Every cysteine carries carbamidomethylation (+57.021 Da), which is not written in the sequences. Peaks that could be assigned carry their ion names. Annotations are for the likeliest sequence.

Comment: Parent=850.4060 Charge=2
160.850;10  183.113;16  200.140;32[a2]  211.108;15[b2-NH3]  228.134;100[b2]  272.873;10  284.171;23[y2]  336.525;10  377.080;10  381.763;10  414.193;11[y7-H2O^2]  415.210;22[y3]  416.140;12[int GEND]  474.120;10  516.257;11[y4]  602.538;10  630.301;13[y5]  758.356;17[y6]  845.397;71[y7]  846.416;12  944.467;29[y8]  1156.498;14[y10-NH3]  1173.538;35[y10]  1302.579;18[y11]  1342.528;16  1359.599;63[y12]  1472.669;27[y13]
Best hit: INLGENDVSQNTMHK
Assignment confidence: 0.99
Modified residues: none; Calculated mass: 1698.7995 Da; Backbone bonds with an ion: 11 of 14; Order not fixed by the main ion series: I1-N2, N6-D7, H14-K15

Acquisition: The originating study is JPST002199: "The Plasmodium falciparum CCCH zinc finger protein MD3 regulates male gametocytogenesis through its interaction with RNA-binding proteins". The sample: organism: Plasmodium falciparum. The protease here was trypsin. Fragmentation was carried out by HCD.